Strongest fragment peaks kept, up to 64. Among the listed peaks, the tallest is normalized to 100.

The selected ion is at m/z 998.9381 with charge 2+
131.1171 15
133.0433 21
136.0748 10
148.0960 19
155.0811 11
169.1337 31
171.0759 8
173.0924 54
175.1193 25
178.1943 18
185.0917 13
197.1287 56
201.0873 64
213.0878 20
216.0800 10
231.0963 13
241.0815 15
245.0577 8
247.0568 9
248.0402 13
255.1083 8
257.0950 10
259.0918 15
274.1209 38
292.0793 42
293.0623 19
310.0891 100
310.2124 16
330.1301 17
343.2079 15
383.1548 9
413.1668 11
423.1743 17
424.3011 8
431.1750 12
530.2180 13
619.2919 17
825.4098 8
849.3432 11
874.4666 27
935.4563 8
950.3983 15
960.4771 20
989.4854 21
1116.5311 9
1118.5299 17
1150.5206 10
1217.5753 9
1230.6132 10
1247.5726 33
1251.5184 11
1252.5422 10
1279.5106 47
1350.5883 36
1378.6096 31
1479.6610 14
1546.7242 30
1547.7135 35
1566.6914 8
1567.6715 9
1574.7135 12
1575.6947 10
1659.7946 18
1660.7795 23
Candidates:
1. AEETSTMEEDRVPVIC[Carbamidomethyl]M, probability 99%
PTMs: carbamidomethylation on C16 | Monoisotopic mass: 1995.8588 Da | Cleavages seen: 13 of 16 | Organism: Mus musculus | Stretches of unproven order: A1-E2, P13-V14, C16-M17
Fragment assignments: [(133.0433, "Imm-C(cam)"), (173.0924, "a2"), (201.0873, "b2"), (292.0793, "y2-H2O"), (310.0891, "y2"), (310.2124, "internal-PVI"), (330.1301, "b3"), (413.1668, "b4-H2O"), (423.1743, "y3"), (431.1750, "b4"), (530.2180, "internal-EEDR"), (619.2919, "y5"), (874.4666, "y7"), (989.4854, "y8"), (1118.5299, "y9"), (1247.5726, "y10"), (1251.5184, "a11"), (1279.5106, "b11"), (1378.6096, "y11"), (1479.6610, "y12"), (1566.6914, "y13"), (1574.7135, "b14")]

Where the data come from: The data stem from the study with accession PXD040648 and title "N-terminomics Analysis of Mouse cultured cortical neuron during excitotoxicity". The origin of the sample is Mus musculus. Conditions of this sample: strain: C57BL/6; material: primary cortical neurons (embryonic, 7 days in vitro); medium: neurobasal medium with B27; extract: N-terminal peptide enrichment (TAILS); fraction: fraction 1. The proteins were cleaved with trypsin. These are HCD spectra acquired on LTQ Orbitrap.